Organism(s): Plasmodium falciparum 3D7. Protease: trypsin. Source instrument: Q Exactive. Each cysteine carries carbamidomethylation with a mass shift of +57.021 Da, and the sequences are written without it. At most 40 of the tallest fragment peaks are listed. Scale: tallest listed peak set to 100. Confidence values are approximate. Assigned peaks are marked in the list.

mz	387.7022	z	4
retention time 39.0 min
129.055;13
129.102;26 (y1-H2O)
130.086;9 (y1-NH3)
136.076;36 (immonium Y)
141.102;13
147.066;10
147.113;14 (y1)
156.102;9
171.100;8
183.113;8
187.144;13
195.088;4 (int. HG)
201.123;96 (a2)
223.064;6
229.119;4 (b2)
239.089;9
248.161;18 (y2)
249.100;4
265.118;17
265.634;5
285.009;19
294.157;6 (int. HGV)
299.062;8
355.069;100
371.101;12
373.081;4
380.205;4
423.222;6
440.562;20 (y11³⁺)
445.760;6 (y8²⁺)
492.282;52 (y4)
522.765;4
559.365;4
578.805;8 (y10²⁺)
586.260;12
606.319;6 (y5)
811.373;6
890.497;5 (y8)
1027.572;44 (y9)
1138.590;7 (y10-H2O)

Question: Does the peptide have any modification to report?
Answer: None.

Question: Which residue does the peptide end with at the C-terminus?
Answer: That is lysine (K).

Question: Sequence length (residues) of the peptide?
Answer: Residue count: 13.

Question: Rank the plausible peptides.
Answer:
#1 DIYEHGVKNPFTK (99%)

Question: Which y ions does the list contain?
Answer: y1, y2, y4, y5, y8, y9, y10 and y11.

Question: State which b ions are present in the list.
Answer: b2.

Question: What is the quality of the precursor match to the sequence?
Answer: Calculation gives m/z 387.7018, hence an error of +1.1 ppm.

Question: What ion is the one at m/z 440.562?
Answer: That's y11³⁺ at m/z 440.562, in other words the last 11 residues (YEHGVKNPFTK), charge 3+.